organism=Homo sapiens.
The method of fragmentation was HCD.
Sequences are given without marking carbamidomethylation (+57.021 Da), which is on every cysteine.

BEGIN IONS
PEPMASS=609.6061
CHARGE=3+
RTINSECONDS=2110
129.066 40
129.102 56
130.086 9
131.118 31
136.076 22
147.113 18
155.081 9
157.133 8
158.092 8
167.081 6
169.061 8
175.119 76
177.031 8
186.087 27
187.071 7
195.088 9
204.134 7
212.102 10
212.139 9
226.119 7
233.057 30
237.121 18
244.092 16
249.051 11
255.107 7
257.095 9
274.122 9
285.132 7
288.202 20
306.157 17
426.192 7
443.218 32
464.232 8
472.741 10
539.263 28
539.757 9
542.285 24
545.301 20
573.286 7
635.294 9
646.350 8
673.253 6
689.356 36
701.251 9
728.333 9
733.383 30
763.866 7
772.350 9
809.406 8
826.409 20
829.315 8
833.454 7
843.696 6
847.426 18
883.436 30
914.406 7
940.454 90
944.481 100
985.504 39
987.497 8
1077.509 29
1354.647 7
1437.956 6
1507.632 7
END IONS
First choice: GAGDASSGFHGGHFVHMR [near certain, 99%]
PTMs: none | Chemical formula: C78H111N27O23S | Theoretical neutral mass: 1825.8067 Da | Precursor error: -5.6 ppm | Backbone bonds with an ion: 13 of 17 | Protein: Heterogeneous nuclear ribonucleoprotein H3 (HNRNPH3, P31942) | Organism: Homo sapiens | Residues whose order the peaks leave open: G1-A2, S6-F9
Annotation: 129.07 -> b(2), 158.09 -> a(3), 175.12 -> y(1), 186.09 -> b(3), 187.07 -> internal DA, 195.09 -> internal HG, 244.09 -> internal AGD, 285.13 -> internal FH, 306.16 -> y(2), 426.19 -> y(3)-NH3, 443.22 -> y(3), 539.26 -> y(9)++, 542.29 -> y(4), 689.36 -> y(5), 728.33 -> y(13)++, 763.87 -> y(14)++, 826.41 -> y(6), 883.44 -> y(7), 940.45 -> y(8), 1077.51 -> y(9)